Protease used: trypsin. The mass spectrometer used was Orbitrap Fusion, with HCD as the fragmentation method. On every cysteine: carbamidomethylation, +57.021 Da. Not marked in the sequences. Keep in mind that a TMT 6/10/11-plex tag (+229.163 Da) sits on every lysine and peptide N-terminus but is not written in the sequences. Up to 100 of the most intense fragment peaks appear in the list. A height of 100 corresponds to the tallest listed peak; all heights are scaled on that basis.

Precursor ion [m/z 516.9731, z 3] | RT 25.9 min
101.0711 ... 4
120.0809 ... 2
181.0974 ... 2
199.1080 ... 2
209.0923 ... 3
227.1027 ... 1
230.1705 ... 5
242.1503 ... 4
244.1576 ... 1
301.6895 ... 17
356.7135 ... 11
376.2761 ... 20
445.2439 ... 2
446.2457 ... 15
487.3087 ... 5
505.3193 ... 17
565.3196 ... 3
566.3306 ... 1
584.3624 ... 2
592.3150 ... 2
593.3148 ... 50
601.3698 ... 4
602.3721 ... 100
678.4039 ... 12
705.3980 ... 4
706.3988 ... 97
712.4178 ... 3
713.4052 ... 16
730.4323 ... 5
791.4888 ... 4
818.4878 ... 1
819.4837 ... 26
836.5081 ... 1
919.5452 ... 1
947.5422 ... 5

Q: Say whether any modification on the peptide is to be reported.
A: No.

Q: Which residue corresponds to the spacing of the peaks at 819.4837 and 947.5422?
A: The two peaks differ by 128.0585; this matches glutamine (Q), residue mass 128.0586.

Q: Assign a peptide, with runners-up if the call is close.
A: TDFLIQPEK (confident)

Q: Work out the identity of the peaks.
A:
101.0711 → imm(Q)
120.0809 → imm(F)
199.1080 → int. PE-CO
209.0923 → int. PE-H2O
227.1027 → int. PE
230.1705 → intact tag
242.1503 → int. IQ
244.1576 → y2-H2O++
301.6895 → y3++
356.7135 → y4-H2O++
376.2761 → y1+
446.2457 → b2+
487.3087 → y2-H2O+
505.3193 → y2+
565.3196 → a3+
584.3624 → y3-H2O+
593.3148 → b3+
602.3721 → y3+
678.4039 → a4+
706.3988 → b4+
712.4178 → y4-H2O+
713.4052 → y4-NH3+
730.4323 → y4+
791.4888 → a5+
819.4837 → b5+
919.5452 → a6+
947.5422 → b6+